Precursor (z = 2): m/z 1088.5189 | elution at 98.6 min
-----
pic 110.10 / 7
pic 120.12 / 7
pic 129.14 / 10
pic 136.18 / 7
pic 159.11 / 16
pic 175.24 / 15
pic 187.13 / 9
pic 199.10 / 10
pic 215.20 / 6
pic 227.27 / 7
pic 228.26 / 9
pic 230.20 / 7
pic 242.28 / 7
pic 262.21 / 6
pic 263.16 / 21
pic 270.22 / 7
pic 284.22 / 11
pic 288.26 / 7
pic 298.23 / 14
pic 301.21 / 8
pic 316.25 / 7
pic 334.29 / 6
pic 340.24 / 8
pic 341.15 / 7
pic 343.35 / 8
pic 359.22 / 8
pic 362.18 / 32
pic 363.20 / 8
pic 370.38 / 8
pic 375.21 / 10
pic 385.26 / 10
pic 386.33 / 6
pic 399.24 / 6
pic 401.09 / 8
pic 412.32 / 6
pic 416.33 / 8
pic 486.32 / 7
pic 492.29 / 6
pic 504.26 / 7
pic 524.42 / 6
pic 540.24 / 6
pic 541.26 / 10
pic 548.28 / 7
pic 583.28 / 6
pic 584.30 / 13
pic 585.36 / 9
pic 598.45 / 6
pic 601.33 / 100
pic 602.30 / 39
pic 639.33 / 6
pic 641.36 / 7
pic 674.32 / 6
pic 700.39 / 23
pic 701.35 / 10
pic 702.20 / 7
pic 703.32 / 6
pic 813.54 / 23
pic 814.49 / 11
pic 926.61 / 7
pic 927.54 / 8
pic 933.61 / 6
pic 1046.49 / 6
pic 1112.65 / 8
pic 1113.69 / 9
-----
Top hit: M(+15.99)DVWNDSAEWILVPEISR - firm
PTMs: oxidation on M1
Formula: C97H146N24O31S
Calculated monoisotopic mass: 2175.0307 Da
Error: -3.4 ppm
Matched intensity: 56%
Bond coverage: 12 of 17
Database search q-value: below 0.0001
Precursor neutral mass: 2175.023 Da
Interpreted peaks: y1 (175.24); y2 (262.21); y3 (375.21); y4 (504.26); y5 (601.33); y6 (700.39); y7 (813.54); y8 (926.61); y9 (1112.65); b2 (263.16); b3 (362.18); b4 (548.28); y4-H2O (486.32); y5-H2O (583.28); y5-NH3 (584.30); b9-H2O (1046.49); a1 (120.12); a3 (334.29); imm(W) (159.11); b3 13C (363.20); y5 13C (602.30); y6 13C (701.35); y7 13C (814.49)

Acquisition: The proteins were cleaved with trypsin. Acquired on Orbitrap Fusion Lumos. Low-resolution MS/MS; allow 0.5 m/z on fragment masses.